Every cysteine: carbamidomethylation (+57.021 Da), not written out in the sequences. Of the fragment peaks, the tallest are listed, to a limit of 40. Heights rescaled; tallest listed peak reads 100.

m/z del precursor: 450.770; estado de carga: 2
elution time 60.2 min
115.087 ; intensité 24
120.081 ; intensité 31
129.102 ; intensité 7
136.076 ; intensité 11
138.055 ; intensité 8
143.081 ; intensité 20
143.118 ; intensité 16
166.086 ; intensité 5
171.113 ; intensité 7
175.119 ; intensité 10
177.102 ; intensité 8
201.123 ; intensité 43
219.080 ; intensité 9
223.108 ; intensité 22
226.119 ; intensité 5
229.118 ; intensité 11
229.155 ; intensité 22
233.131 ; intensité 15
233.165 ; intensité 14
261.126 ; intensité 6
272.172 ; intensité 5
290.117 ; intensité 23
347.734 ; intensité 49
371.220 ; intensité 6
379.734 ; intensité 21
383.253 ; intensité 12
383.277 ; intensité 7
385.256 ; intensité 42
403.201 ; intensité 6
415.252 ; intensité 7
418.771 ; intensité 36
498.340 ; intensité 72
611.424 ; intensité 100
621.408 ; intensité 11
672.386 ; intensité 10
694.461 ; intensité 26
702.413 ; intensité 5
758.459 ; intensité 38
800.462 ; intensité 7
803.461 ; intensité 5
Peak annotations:
m/z 611.424: y5
m/z 498.340: y4
m/z 347.734: y6-CH4SO 2+
m/z 385.256: y3
m/z 758.459: y6
m/z 418.771: p-CH4SO 2+
m/z 694.461: y6-CH4SO
m/z 115.087: a2
m/z 290.117: b3
m/z 229.155: y2
m/z 379.734: y6 2+
m/z 143.081: b2
m/z 233.131: int(M(+15.99)L-CO)
m/z 383.253: y7-CH4SO 2+
m/z 672.386: b6
m/z 219.080: int(AM(+15.99))
m/z 415.252: y7 2+
m/z 383.277: int(LIR)
m/z 403.201: b4
m/z 261.126: int(M(+15.99)L)
m/z 371.220: y6-NH3 2+
m/z 226.119: b3-CH4SO
Interpretation: AAM(+15.99)LIRPL
Chance of being right: 99%
Modifications: oxidation on M3
Chemical formula: C40H73N11O10S
Calculated monoisotopic mass: 899.5263 Da
Matched intensity: 71%
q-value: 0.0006
From protein: Angiopoietin-related protein 6 (ANGPTL6, Q8NI99)
Protein positions: 461-468
Taxon: Homo sapiens
Neutral mass: 899.525 Da
Stretches of unproven order: P7-L8

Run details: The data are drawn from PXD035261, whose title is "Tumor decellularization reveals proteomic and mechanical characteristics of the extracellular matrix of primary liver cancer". Organism: Homo sapiens. The proteins were cleaved with trypsin. MS/MS on Orbitrap Fusion Lumos, fragmentation by HCD.